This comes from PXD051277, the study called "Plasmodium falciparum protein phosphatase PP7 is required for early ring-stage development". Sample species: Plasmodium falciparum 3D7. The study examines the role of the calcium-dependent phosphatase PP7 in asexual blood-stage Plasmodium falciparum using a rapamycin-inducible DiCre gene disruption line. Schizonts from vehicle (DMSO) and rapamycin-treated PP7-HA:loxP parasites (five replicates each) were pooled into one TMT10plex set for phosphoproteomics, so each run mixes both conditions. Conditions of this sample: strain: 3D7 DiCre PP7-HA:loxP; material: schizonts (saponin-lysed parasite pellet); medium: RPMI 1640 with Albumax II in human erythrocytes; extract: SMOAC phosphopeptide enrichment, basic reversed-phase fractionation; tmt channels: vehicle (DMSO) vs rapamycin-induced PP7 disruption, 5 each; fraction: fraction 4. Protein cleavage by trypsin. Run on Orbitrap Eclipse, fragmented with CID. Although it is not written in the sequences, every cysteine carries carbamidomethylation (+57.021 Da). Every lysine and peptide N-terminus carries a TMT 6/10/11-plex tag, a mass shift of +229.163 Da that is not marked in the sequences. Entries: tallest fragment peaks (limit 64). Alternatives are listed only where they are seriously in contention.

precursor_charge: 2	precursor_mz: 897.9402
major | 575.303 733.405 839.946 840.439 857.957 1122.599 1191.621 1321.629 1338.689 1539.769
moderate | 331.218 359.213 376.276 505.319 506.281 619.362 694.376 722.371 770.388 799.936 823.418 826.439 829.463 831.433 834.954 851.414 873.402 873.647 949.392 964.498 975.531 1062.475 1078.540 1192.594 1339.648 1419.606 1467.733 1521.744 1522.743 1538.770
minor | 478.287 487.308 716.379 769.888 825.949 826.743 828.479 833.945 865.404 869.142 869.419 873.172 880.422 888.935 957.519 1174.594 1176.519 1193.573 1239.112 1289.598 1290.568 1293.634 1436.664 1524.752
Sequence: EFS[Phospho]FEINNEK
Match probability: 0.99
Alternative assignments: none
Theoretical neutral mass: 1793.8643 Da
Precursor mass error: +0.9 ppm
Explained intensity: 50%
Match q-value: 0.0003
Identified fragments: y7 1122.599, y9-98 1338.689, y8-98 1191.621, b3-98 575.303, y4 733.405, b9-98 1321.629, y1 376.276, b1 359.213, b2 506.281, y6 975.531, b4-98 722.371, b6-98 964.498, y3 619.362, b7-98 1078.540, b6 1062.475, b8-98 1192.594, b5 949.392, y2 505.319, b9 1419.606, y5-17 829.463, b5-98 851.414, a1 331.218, a2 478.287, parent-18^2+ 888.935, b7 1176.519, y8 1289.598, y4-17 716.379, y6-18 957.519, b8 1290.568, y9 1436.664, y5-18 828.479, y2-18 487.308